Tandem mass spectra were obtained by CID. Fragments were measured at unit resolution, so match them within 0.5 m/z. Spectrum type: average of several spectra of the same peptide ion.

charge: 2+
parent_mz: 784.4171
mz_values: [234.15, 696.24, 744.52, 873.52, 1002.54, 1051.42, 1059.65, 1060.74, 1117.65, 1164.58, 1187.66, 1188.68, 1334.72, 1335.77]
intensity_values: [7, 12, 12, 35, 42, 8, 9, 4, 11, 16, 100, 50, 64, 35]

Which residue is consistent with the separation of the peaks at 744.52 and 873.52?
A gap of 129.00 fits glutamate (E), residue mass 129.04.

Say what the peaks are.
y(2) at 234.15, y(10) at 1051.42, y(11) at 1164.58, b(4) at 744.52, b(5) at 873.52, b(6) at 1002.54, b(7) at 1059.65, b(9) at 1187.66, b(10) at 1334.72, b(7) isotope at 1060.74, b(9) isotope at 1188.68, b(10) isotope at 1335.77

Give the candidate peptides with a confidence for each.
1. [+304.2054]-VLNLEEGGAFTN, almost certain, 99%

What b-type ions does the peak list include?
b4, b5, b6, b7, b9 and b10.